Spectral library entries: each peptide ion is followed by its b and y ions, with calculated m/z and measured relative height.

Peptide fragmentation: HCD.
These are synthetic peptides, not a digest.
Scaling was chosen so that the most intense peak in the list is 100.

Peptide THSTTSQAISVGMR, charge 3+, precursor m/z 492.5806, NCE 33
175.119|26% <y1>
239.114|16% <b2>
308.140|2% <b6++>
326.146|6% <b3>
363.181|22% <y3>
407.688|2% <b8++>
427.194|3% <b4>
462.249|20% <y4>
528.241|8% <b5>
549.281|100% <y5>
615.273|6% <b6>
662.365|32% <y6>
733.403|23% <y7>
743.332|15% <b7>
814.369|23% <b8>

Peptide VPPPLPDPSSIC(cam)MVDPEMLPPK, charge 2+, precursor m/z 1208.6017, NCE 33
147.113|16% <y1>
197.128|15% <b2>
244.166|31% <y2>
294.181|7% <b3>
341.218|100% <y3>
454.302|4% <y4>
504.318|6% <b5>
811.438|21% <y7>
813.451|4% <b8>
1391.670|6% <b13>
1490.738|5% <b14>

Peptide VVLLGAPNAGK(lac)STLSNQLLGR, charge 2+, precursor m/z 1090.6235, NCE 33
175.119|6% <y1>
199.144|24% <b2>
232.140|14% <y2>
312.228|22% <b3>
345.224|11% <y3>
458.309|6% <y4>
482.334|5% <b5>
553.371|5% <b6>
586.367|3% <y5>
700.410|5% <y6>
787.442|24% <y7>
814.442|16% <y15++>
900.526|8% <y8>
1001.574|14% <y9>
1088.606|32% <y10>
1288.722|14% <y11>
1345.743|27% <y12>
1416.781|18% <y13>
1530.823|8% <y14>
1627.876|100% <y15>
1698.913|7% <y16>
1755.935|28% <y17>
1869.019|6% <y18>

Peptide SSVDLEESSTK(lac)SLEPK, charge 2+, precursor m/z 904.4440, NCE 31
147.113|100% <y1>
175.071|55% <b2>
244.166|66% <y2>
274.140|17% <b3>
389.167|97% <b4>
486.292|27% <y4>
502.251|13% <b5>
573.324|36% <y5>
589.301|13% <y10++>
618.286|20% <b11++>
653.822|12% <y11++>
760.336|4% <b7>
773.440|11% <y6>
860.928|21% <y15++>
934.400|8% <b9>
961.520|73% <y8>
1048.552|54% <y9>
1177.595|65% <y10>
1306.637|84% <y11>
1419.721|11% <y12>
1534.748|17% <y13>

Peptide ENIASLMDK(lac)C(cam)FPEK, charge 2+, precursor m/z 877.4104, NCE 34
147.113|19% <y1>
244.093|100% <b2>
276.155|8% <y2>
357.177|33% <b3>
373.208|78% <y3>
428.214|6% <b4>
520.277|31% <y4>